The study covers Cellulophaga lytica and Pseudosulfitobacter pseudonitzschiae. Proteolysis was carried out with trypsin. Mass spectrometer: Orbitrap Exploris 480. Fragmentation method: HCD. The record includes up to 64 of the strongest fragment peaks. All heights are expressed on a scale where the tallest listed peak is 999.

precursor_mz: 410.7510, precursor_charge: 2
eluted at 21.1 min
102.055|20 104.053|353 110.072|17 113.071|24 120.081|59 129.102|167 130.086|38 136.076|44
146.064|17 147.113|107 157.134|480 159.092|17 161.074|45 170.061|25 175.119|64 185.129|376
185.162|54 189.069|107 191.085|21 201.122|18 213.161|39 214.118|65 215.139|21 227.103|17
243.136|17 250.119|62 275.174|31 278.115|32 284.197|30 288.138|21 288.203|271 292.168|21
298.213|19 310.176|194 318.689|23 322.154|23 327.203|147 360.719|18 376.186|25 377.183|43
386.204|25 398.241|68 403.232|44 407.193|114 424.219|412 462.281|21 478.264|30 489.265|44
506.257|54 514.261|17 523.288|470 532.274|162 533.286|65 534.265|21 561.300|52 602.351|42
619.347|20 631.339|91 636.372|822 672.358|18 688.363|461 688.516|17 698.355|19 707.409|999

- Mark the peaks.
  129.102 is y1-H2O+, 130.086 is y1-NH3+, 136.076 is Y immonium, 147.113 is y1+, 157.134 is a2+, 185.129 is b2+, 213.161 is internal-IV, 214.118 is internal-VN, 250.119 is internal-NY-CO, 278.115 is internal-NY, 284.197 is internal-AIV, 292.168 is y2-H2O+, 298.213 is b3+, 310.176 is y2+, 318.689 is y5++, 327.203 is internal-IVN, 377.183 is internal-VNY, 398.241 is internal-AIVN, 407.193 is y3-NH3+, 424.219 is y3+, 506.257 is y4-NH3+, 523.288 is y4+, 619.347 is y5-NH3+, 636.372 is y5+, 707.409 is y6+

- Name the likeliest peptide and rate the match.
  IAIVNYK
Posterior probability: 99%
Also possible: none in contention
Probable co-eluting peptide: MGVEDLR, 2+, precursor 410.21. Ions: 175.119 is y1+, 189.069 is b2+, 288.138 is b3+, 288.203 is y2+, 403.232 is y3+, 532.274 is y4+, 631.339 is y5+, 688.363 is y6+